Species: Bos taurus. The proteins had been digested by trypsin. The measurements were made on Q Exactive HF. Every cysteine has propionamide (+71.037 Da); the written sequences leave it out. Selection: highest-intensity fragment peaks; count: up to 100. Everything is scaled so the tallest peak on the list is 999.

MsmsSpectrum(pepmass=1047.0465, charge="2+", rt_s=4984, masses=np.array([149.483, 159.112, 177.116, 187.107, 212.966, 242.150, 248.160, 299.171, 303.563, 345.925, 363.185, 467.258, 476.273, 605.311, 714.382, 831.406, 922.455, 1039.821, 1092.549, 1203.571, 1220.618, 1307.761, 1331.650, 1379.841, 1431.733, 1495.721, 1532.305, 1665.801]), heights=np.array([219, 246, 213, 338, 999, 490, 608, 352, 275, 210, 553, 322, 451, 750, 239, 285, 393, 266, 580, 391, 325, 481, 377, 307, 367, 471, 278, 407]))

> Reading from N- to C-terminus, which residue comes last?
Lysine, written K.

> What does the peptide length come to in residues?
Its length is 19 residues.

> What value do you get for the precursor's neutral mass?
Result 2092.078 Da; calc: (m/z − 1.00728) × 2.

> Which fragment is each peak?
- y2, 248.160
- y3, 363.185
- y4, 476.273
- y5, 605.311
- y8, 922.455
- y10, 1092.549
- y11, 1220.618
- y13, 1495.721
- b2, 187.107
- y11-NH3, 1203.571
- y12-NH3, 1331.650
- b5-H2O, 467.258
- a2, 159.112
- int. IQ, 242.150
- int. IQG, 299.171

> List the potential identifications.
SVIQGLFQQGLM[+15.9949]GIEIDTK (near certain, 99%)

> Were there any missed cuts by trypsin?
Count: 0.